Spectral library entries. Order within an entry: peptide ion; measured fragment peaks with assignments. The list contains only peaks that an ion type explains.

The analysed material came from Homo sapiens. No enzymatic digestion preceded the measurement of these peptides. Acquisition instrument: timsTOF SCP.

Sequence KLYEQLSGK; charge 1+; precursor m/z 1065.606
277.153 10 internal LY
404.254 9 y_4
406.200 6 internal LYE
421.174 30 internal YEQ
514.298 14 y_5-H2O
532.308 53 y_5
534.262 46 internal LYEQ
644.340 14 b_5-H2O
661.356 37 y_6
747.444 10 a_6
757.418 6 b_6-H2O
775.439 100 b_6
806.416 13 y_7-H2O
824.405 35 y_7
834.482 8 a_7
844.454 21 b_7-H2O
862.478 35 b_7
919.487 22 b_8
937.528 33 y_8
1047.582 40 precursor-H2O
Chance of being right: 99%

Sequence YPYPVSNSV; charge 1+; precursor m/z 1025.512
358.178 6 internal PYP
388.185 12 y_4-H2O
424.196 11 b_3
457.242 4 internal PYPV
505.266 4 y_5
521.242 7 b_4
584.307 8 y_6-H2O
585.287 18 y_6-NH3
592.319 7 a_5
602.318 100 y_6
620.302 22 b_5
765.380 29 y_7
821.387 6 b_7
844.413 3 y_8-H2O
1007.499 20 precursor-H2O
Chance of being right: 99%